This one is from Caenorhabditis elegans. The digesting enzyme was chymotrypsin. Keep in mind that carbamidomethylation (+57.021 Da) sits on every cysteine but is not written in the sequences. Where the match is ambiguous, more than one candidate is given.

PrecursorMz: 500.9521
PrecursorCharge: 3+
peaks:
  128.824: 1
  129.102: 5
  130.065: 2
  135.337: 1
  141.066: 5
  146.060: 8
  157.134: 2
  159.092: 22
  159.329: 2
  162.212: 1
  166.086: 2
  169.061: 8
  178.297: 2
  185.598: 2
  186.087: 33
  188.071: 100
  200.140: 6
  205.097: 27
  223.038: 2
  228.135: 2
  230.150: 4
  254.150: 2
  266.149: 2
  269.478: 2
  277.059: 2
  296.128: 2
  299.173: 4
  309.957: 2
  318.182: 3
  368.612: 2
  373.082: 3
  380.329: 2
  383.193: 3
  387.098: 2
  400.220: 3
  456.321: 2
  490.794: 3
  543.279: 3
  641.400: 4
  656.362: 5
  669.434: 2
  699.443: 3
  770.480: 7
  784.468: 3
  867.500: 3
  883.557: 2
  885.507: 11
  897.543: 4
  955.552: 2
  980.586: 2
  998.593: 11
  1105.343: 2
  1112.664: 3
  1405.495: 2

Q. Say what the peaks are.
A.
205.097 → y1
318.182 → y2
186.087 → b2
299.173 → b3
400.220 → b4
641.400 → b6
955.552 → b9
169.061 → b2-NH3
383.193 → b4-NH3
867.500 → b8-NH3
456.321 → int. ITKI
159.092 → Imm-W

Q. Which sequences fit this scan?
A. ANITKIKDALDLW
Reliability: almost certain
Next best: -

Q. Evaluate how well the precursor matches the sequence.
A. Taking 500.9522 as the calculated m/z, the error equals -0.2 ppm.

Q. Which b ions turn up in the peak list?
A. b2, b3, b4, b6 and b9.

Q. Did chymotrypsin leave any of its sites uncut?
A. n = 2; after L10 and L12.

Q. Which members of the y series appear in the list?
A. y1 and y2.